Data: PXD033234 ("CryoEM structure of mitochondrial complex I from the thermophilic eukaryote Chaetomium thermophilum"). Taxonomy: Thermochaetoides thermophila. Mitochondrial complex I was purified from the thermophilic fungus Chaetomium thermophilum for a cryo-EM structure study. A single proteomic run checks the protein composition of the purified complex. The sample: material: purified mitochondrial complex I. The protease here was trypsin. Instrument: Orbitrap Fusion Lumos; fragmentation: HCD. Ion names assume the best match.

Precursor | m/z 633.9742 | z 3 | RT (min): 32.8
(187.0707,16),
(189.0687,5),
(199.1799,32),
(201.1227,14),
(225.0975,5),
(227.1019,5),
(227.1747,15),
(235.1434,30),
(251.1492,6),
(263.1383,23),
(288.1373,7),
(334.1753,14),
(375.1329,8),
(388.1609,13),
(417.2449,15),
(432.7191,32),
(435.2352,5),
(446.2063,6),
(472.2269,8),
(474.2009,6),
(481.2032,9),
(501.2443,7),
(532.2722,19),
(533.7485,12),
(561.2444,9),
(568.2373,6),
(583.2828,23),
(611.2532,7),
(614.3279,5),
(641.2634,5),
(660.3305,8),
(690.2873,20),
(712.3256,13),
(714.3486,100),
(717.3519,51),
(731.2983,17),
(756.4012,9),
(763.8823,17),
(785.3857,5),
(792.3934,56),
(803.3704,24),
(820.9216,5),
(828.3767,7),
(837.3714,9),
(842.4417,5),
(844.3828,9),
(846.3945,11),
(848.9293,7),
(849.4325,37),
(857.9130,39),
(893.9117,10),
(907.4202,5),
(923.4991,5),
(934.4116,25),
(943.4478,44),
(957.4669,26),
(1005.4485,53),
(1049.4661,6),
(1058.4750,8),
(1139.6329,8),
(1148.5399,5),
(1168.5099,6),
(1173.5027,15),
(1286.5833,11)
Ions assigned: [(417.2449, "y3 +IER"), (532.2722, "y4 +D"), (660.3305, "y5 +Q"), (717.3519, "y6 +G"), (846.3945, "y7 +E"), (943.4478, "y8 +P"), (472.2269, "y8++"), (1058.4750, "y9 +D"), (1173.5027, "y10 +D"), (1286.5833, "y11 +L"), (712.3256, "y12++ +H"), (837.3714, "y14++ +YS"), (893.9117, "y15++ +L"), (227.1747, "b2 +IL"), (614.3279, "b5 +YSH"), (842.4417, "b7 +LD"), (957.4669, "b8 +D"), (828.3767, "y7-H2O"), (583.2828, "b10-H2O++"), (199.1799, "a2"), (388.1609, "int(YSH)"), (481.2032, "int(HLDD)"), (501.2443, "int(LYSH)")]
Hits:
* ILYSHLDDPEGQDIER | high
Modifications: none; Calculated mass: 1898.9010 Da; Error: -0.1 ppm; Intensity explained: 35%; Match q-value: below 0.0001; Protein match: Aconitate hydratase, mitochondrial (CTHT_0048840, G0SB45); Residues: 75-90; Species: Chaetomium thermophilum; Measured neutral mass: 1898.901 Da; Residues whose order the peaks leave open: Y3-S4, I14-R16